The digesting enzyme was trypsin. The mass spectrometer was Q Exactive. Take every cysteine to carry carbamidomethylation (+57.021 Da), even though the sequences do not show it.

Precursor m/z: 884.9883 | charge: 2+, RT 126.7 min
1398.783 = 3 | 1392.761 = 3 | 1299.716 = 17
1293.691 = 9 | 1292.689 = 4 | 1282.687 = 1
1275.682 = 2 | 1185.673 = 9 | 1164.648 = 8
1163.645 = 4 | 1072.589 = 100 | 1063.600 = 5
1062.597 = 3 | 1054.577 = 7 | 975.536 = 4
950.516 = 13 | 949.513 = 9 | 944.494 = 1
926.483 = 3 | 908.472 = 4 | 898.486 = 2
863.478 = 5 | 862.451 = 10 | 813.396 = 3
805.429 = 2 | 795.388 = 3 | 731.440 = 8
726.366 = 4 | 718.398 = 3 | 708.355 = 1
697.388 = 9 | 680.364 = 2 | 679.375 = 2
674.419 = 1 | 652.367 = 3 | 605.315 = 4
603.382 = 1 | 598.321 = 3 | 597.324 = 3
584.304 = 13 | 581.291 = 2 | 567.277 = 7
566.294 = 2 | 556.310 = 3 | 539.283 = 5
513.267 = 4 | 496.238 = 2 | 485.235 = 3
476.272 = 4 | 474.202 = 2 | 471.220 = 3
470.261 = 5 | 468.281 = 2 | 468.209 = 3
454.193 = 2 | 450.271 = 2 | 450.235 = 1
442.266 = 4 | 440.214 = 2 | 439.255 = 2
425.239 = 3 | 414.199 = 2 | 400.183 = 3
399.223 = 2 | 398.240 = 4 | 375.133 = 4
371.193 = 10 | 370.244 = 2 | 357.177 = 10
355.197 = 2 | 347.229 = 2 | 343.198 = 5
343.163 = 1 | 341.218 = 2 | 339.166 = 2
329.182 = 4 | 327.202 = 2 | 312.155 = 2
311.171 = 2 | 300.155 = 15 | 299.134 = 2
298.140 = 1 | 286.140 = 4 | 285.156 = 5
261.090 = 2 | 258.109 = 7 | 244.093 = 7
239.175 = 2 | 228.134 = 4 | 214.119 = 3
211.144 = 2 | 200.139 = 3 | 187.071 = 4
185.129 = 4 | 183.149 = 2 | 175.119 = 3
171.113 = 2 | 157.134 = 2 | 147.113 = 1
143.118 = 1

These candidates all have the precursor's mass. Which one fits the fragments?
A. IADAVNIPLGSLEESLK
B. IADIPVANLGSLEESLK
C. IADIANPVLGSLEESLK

Answer: A
For the b and y ions, the match counts are 18 for A, 12 for B and 13 for C.

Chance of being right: 0.99
Ions assigned:
143.118 internal AV-CO
147.113 y1+
157.134 a2+
171.113 internal AV
183.149 internal IP-CO
185.129 b2+
187.071 internal AD
200.139 internal NI-CO
211.144 internal IP
214.119 internal VN
228.134 internal NI
258.109 internal ADA
285.156 internal AVN
286.140 internal DAV
300.155 b3+
327.202 internal VNI
343.198 a4+
347.229 y3+
355.197 internal PLGS
357.177 internal ADAV
371.193 b4+
398.240 internal AVNI
400.183 internal DAVN
442.266 a5+
468.281 internal PLGSL
470.261 b5+
476.272 y4+
556.310 a6+
566.294 b6-H2O+
567.277 b6-NH3+
584.304 b6+
597.324 internal PLGSLE
605.315 y5+
679.375 b7-H2O+
680.364 b7-NH3+
697.388 b7+
718.398 y6+
805.429 y7+
862.451 y8+
975.536 y9+
1054.577 y10-H2O+
1072.589 y10+
1185.673 y11+
1282.687 y12-NH3+
1299.716 y12+
1398.783 y13+